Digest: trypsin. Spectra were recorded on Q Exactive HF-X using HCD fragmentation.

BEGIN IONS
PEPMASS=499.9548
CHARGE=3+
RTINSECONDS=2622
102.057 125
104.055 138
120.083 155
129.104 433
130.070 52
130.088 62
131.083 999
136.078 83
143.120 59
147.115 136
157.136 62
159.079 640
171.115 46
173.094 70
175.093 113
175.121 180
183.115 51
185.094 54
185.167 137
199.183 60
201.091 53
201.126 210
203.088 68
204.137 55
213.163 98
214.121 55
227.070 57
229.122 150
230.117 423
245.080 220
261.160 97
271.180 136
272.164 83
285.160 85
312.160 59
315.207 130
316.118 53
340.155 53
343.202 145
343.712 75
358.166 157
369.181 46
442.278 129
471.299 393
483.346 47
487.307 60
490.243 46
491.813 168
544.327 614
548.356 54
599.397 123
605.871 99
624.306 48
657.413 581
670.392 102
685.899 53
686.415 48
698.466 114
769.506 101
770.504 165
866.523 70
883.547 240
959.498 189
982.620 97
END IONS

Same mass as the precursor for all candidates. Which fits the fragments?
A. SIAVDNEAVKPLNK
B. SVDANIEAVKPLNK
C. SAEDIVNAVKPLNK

It's C: SAEDIVNAVKPLNK. b and y ions matched: 9 for A, 7 for B and 15 for C.

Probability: 99%
Marked peaks:
m/z 102.06: immonium E
m/z 129.10: y1-H2O
m/z 130.09: y1-NH3
m/z 131.08: y2++
m/z 147.12: y1
m/z 159.08: b2
m/z 261.16: y2
m/z 285.16: int(VNA)
m/z 316.12: int(AED)
m/z 340.16: int(EDI-H2O)
m/z 358.17: int(EDI)
m/z 442.28: y8++
m/z 471.30: y4
m/z 491.81: y9++
m/z 548.36: y10++
m/z 599.40: y5
m/z 605.87: y11++
m/z 670.39: y12++
m/z 698.47: y6
m/z 769.51: y7
m/z 866.52: y8-NH3
m/z 883.55: y8
m/z 982.62: y9